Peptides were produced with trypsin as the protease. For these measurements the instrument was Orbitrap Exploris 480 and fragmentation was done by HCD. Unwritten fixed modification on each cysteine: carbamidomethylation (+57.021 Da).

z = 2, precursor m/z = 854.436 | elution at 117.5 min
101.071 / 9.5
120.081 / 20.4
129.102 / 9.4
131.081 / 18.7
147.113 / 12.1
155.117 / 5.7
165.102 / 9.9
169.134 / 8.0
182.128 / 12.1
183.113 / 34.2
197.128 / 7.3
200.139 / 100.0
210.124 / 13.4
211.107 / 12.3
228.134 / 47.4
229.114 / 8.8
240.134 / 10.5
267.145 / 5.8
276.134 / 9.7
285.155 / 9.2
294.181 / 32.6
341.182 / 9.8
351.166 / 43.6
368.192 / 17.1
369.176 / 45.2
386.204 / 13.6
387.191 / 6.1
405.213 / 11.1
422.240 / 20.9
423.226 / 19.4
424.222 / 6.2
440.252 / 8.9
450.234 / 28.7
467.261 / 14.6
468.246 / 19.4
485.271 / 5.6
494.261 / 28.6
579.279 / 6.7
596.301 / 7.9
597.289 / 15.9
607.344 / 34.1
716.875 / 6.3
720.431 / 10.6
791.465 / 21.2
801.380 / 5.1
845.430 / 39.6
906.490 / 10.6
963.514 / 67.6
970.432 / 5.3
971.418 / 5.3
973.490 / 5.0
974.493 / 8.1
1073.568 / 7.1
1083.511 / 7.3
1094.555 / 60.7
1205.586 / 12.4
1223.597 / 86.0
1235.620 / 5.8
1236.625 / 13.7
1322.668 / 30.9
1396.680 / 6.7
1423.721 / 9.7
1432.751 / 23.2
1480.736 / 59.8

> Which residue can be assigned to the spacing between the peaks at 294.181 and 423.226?
Taking the difference yields 129.045, in agreement with glutamate (E), residue mass 129.043.

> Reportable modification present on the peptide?
Negative.

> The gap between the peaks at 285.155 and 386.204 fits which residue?
Gap of 101.049 observed, consistent with residue mass 101.048 for threonine (T).

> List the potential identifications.
QVGTVEMGDAILAEFK
Posterior probability: 99%

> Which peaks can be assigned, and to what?
a_2 at 200.139; y_11 at 1223.597; y_9 at 963.514; y_10 at 1094.555; y_14 at 1480.736; b_2 at 228.134; b_4-NH3 at 369.176; precursor-H2O^2+ at 845.430; y_5 at 607.344; y_2 at 294.181; y_12 at 1322.668; y_4 at 494.261; y_7 at 791.465; Imm-F at 120.081; b_5-NH3 at 468.246; y_3 at 423.226; b_4-H2O at 368.192; b_6-NH3 at 597.289; b_5-H2O at 467.261; b_4 at 386.204; b_2-H2O at 210.124; y_11-H2O at 1205.586; b_2-NH3 at 211.107; y_1 at 147.113; y_3-H2O at 405.213; y_6 at 720.431; y_8 at 906.490; y_13 at 1423.721; a_1 at 101.071; y_1-H2O at 129.102; b_3 at 285.155; b_6-H2O at 596.301; b_11-H2O at 1083.511; b_14-H2O at 1396.680; b_3-H2O at 267.145; b_5 at 485.271; b_10-NH3 at 971.418; b_10-H2O at 970.432

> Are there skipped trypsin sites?
None present.